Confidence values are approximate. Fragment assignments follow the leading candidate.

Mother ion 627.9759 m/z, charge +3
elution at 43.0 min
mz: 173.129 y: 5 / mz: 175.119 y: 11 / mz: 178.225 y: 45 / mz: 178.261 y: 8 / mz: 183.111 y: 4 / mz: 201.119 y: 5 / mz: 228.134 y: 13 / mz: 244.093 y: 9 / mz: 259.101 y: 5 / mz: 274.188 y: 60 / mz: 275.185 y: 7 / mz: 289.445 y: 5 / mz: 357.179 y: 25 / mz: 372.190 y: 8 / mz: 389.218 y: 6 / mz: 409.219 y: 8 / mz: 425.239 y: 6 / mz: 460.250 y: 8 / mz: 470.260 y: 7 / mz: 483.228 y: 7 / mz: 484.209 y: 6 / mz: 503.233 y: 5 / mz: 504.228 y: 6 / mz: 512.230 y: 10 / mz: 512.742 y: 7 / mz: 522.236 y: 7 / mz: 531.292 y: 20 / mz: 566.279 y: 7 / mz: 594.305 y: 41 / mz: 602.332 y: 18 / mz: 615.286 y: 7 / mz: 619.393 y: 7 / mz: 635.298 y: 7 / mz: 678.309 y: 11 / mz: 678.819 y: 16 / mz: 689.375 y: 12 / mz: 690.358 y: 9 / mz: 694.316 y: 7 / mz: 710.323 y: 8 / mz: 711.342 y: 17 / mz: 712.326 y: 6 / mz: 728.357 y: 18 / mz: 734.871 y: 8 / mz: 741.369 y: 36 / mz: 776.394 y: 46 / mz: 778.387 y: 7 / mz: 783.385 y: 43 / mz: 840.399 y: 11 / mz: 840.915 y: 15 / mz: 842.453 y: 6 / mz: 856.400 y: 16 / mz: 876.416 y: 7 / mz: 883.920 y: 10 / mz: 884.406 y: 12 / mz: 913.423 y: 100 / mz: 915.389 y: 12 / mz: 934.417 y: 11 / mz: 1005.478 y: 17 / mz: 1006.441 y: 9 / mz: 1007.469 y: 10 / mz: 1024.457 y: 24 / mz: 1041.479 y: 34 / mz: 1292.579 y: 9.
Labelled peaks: y1 +R at 175.119 | y3 +SF at 409.219 | y5 +GQ at 594.305 | y6 +F at 741.369 | y7 +D at 856.400 | y8 +G at 913.423 | y9 +Q at 1041.479 | b2 +IN at 228.134 | b3 +E at 357.179 | b4 +L at 470.260 | b7 +SGN at 728.357 | y9-NH3 at 1024.457 | y9-H2O 2+ at 512.230 | y16-NH3 2+ at 876.416 | b7-NH3 at 711.342 | int(LSGN) at 372.190
Putative IDs:
- INELSGNIQGDFGQSFR 99%
Elemental formula: C81H124N24O28
Mass error: +2.2 ppm
Matched intensity: 40%
Observed mass: 1880.906 Da

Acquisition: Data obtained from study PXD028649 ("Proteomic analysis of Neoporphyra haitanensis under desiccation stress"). Sample organism: Pyropia haitanensis. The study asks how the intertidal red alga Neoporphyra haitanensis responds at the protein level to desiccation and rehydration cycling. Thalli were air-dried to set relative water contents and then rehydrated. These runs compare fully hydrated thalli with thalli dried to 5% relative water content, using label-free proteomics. Sample details: material: thalli; treatment: hydrated (control). Protein cleavage by trypsin. The instrument in this experiment was Orbitrap Fusion Lumos; ions were fragmented by HCD.